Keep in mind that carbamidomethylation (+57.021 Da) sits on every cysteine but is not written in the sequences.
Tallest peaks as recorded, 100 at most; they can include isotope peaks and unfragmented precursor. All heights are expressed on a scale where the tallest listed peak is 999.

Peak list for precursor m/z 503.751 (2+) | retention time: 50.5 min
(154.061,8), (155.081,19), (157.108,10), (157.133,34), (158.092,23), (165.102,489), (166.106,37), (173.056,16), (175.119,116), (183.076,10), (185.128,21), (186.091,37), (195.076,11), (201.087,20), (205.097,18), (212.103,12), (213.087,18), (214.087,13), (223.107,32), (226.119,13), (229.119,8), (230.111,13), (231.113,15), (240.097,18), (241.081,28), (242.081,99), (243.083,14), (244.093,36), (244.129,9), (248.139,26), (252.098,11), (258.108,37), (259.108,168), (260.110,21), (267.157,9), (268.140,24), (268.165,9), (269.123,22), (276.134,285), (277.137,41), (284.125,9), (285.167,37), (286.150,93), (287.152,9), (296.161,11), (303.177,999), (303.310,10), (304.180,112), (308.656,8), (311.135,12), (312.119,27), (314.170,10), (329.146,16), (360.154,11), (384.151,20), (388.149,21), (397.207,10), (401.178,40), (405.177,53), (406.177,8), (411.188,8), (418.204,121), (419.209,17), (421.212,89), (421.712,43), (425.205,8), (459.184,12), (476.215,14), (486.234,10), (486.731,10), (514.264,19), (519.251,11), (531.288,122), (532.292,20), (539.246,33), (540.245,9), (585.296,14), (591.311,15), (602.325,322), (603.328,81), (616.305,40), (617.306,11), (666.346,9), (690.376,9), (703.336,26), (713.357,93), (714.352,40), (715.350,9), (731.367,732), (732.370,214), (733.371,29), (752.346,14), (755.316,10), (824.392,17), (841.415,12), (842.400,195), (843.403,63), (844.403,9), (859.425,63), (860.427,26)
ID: FQEALDQR (near certain, 99%)
Molecular formula: C43H67N13O15 | Monoisotopic mass: 1005.4880 Da | Source protein: Type I secretion system ATPase (SPO3728, Q5LM36) | Species: Ruegeria pomeroyi | Measured neutral mass: 1005.487 Da
Labelled peaks:
mz,ion
157.108,y1-H2O
157.133,int. AL-CO
158.092,y1-NH3
175.119,y1
183.076,int. EA-H2O
185.128,int. AL
201.087,int. EA
229.119,int. LD
230.111,int. QE-CO
240.097,int. QE-H2O
244.093,int. DQ
248.139,a2
258.108,int. QE
259.108,b2-NH3
260.110,b2-NH3 isotope
276.134,b2
277.137,b2 isotope
285.167,y2-H2O
286.150,y2-NH3
287.152,y2-NH3 isotope
296.161,int. EAL-H2O
303.177,y2
304.180,y2 isotope
311.135,int. QEA-H2O
314.170,int. EAL
329.146,int. QEA
388.149,b3-NH3
401.178,y3-NH3
405.177,b3
406.177,b3 isotope
418.204,y3
419.209,y3 isotope
421.212,y7-H2O 2+
421.712,y7-H2O 2+ isotope
459.184,b4-NH3
476.215,b4
514.264,y4-NH3
531.288,y4
532.292,y4 isotope
585.296,y5-NH3
602.325,y5
603.328,y5 isotope
713.357,y6-H2O
731.367,y6
732.370,y6 isotope
733.371,y6 2nd isotope
841.415,y7-H2O
842.400,y7-NH3
843.403,y7-NH3 isotope
844.403,y7-NH3 2nd isotope
859.425,y7
860.427,y7 isotope

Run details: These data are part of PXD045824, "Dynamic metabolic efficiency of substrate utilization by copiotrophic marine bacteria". The study covers Alteromonas macleodii and Ruegeria pomeroyi DSS-3. Recorded for this sample: strain: DSS-3; material: cells; medium: acetate. The digest was prepared with trypsin. The instrument used was Orbitrap Fusion.